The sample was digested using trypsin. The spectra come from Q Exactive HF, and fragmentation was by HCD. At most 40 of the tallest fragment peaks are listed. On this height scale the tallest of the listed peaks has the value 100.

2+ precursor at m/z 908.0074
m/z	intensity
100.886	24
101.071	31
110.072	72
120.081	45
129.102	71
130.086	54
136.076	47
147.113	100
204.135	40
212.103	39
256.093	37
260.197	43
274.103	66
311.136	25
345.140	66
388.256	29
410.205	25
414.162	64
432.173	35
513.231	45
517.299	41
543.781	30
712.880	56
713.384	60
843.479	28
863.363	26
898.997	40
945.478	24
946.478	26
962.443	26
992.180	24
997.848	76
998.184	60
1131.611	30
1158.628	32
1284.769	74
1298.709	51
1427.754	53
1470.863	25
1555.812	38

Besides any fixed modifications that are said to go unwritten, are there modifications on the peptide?
Yes - acetylation on the N-terminus.

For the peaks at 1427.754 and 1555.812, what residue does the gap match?
Taking the difference yields 128.058, in agreement with glutamine (Q), residue mass 128.059.

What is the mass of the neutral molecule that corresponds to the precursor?
It comes to 1814.000 Da, via (m/z − 1.00728) × 2.

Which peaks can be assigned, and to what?
Q immonium (101.071) | y1-H2O (129.102) | y1-NH3 (130.086) | y1 (147.113) | b3-H2O (256.093) | y2 (260.197) | b3 (274.103) | b4 (345.140) | y3 (388.256) | b5-H2O (414.162) | b5 (432.173) | b6-H2O (513.231) | y4 (517.299) | b11^2 (543.781) | y16^2 (843.479) | prec-H2O^2 (898.997) | y11 (1284.769) | b13 (1298.709) | b14 (1427.754) | y13 (1470.863) | b15 (1555.812)

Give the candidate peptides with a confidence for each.
[Acetyl]-SSGASVSALQRLVEQLK
Reliability: 99%
Next best: none found

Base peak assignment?
The signal at m/z 147.113 corresponds to y1, namely the last residue (K), charge 1+.

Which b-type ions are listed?
b3, b4, b5, b11, b13, b14 and b15.

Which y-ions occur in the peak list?
y1, y2, y3, y4, y11, y13 and y16.